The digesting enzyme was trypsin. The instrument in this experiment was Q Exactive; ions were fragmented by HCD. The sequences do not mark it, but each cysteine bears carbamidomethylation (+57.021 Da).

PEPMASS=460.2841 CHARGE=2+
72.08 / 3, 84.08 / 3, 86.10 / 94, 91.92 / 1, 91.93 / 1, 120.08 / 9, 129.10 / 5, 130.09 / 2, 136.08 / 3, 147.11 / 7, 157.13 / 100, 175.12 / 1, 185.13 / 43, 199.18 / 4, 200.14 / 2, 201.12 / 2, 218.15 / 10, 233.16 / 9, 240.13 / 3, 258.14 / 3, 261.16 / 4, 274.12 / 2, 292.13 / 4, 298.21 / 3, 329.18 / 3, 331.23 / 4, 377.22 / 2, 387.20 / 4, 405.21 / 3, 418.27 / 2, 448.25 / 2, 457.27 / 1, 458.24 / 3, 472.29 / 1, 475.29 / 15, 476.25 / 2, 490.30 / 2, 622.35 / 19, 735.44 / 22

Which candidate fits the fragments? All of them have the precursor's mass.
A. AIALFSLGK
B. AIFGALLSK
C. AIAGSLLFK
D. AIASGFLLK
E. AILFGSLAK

AILFGSLAK, listed as E.

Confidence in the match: very strong, 99%
Peak identities: {"157.13": "a2", "86.10": "imm L/I", "185.13": "b2", "735.44": "y7", "622.35": "y6", "475.29": "y5", "218.15": "y2", "120.08": "imm F", "233.16": "internal LF-CO", "147.11": "y1", "129.10": "y1-H2O", "261.16": "internal LF", "331.23": "y3", "292.13": "internal FGS", "329.18": "internal GSLA", "405.21": "internal LFGS", "258.14": "internal GSL", "298.21": "b3", "240.13": "internal GSL-H2O", "84.08": "imm K-NH3", "418.27": "y4", "274.12": "internal FGS-H2O", "201.12": "y2-NH3", "200.14": "y2-H2O", "130.09": "y1-NH3", "457.27": "y5-H2O"}